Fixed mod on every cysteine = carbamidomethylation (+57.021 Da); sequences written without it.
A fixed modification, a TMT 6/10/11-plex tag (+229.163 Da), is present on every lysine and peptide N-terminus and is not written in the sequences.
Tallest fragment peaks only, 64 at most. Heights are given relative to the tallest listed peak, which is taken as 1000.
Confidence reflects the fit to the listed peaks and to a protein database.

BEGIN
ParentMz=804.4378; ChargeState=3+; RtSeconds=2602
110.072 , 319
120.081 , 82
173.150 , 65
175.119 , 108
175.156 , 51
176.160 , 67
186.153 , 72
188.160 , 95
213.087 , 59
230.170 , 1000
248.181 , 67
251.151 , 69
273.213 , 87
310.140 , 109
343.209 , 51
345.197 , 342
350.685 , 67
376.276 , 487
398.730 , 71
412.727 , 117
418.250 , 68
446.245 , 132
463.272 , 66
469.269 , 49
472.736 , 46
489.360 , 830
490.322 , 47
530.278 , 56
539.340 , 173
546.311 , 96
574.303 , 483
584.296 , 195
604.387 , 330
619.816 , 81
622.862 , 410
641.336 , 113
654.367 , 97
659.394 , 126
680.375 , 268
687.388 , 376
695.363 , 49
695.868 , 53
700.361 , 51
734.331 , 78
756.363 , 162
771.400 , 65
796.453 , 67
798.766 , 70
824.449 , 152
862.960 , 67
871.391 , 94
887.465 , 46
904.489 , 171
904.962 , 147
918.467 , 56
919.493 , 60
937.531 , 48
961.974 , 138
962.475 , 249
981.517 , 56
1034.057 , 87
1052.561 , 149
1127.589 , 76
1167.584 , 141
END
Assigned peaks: y1 +K at 376.276; y2 +L at 489.360; y3 +D at 604.387; y6 +GQD at 904.489; y9(2+) +ALR at 622.862; y10(2+) +D at 680.375; y13(2+) +HLD at 862.960; y16(2+) +TQL at 1034.057; b1 +D at 345.197; b2 +T at 446.245; b3 +Q at 574.303; b4 +L at 687.388; b5 +H at 824.449; b5(2+) at 412.727; b6 +L at 937.531; b6(2+) at 469.269; b7 +D at 1052.561; b8 +D at 1167.584; b8(2+) at 584.296; b9(2+) +A at 619.816; b15(2+) at 961.974; y6-NH3 at 887.465; a2 at 418.250; a3 at 546.311; a4 at 659.394; a5 at 796.453; p-NH3(3+) at 798.766; internal-LH at 251.151; immonium H at 110.072; cleaved tag at 230.170; b15(2+) isotope at 962.475
Best candidate: DTQLHLDDALRGQDDLK
Posterior probability: 0.99
Close rivals: none in contention
Formula: C97[13C]8H173N27[15N]2O35; Share of listed intensity explained: 73%; Bonds covered: 13 of 16; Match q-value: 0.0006; Source protein: Myosin-4 (Myh4, Q5SX39); Protein's organism: Mus musculus; Order not fixed by the main ion series: L10-R11, G12-D14

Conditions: Origin (species): Mus musculus. Sample details: strain: C57BL/6 background; material: tibialis anterior muscle; health: mixed: healthy and Duchenne muscular dystrophy models; time: 16 weeks of age; multiplexed genotypes: wild type, mdx, mdx52 (3 mice each); fraction: IEF fraction 31. Digested with trypsin. Spectra from Q Exactive, fragmentation method HCD.